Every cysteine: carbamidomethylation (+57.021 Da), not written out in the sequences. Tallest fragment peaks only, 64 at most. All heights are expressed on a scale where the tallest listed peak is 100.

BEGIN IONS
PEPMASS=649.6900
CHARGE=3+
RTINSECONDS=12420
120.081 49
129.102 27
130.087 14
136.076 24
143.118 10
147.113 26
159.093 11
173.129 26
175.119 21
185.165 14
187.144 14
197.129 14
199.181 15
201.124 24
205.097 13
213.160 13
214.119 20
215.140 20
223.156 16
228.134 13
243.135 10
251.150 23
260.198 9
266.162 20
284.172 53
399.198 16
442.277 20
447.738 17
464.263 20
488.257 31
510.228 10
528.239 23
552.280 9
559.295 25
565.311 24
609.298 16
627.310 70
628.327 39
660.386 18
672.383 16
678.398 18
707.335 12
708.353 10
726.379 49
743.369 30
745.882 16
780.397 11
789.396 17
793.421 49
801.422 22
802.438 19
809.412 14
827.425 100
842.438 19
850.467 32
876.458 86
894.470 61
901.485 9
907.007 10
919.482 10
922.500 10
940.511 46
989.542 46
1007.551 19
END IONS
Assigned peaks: {"y1 +K": 147.11, "y2 +H": 284.17, "y3 +D": 399.20, "y4 +E": 528.24, "y5 +V": 627.31, "y6 +V": 726.38, "y7 +T": 827.43, "y8 +L": 940.51, "b2 +(+43.01)-GI": 214.12, "b4 +LH": 464.26, "b5 +T": 565.31, "b6 +I": 678.40, "b7 +D": 793.42, "b8 +T": 894.47, "b8^2": 447.74, "b9 +I": 1007.55, "y1-H2O": 129.10, "y1-NH3": 130.09, "y2-H2O": 266.16, "y4-H2O": 510.23, "y5-H2O": 609.30, "y7-H2O": 809.41, "y8-H2O": 922.50, "b6-H2O": 660.39, "b8-H2O": 876.46, "b9-H2O": 989.54, "int. TV-CO": 173.13, "int. TI-CO": 187.14, "int. TI-H2O": 197.13, "int. TV": 201.12, "int. TI": 215.14, "int. LH-CO": 223.16, "int. LH": 251.15}
Proposed peptide: (+43.01)-GILHTIDTILTVVEDHK
Probability correct: 99%
Precursor error: +0.5 ppm
Explained intensity: 64%
Backbone bonds with an ion: 14 of 16
Protein: Importin-8 (IPO8, O15397)
Species: Homo sapiens
Measured neutral mass: 1946.048 Da

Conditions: Source species: Homo sapiens. Recorded for this sample: run type: fraction series; strain: HEK293; material: cells; dose: 250 µg peptide; fraction: 03. Tandem mass spectra were obtained by HCD.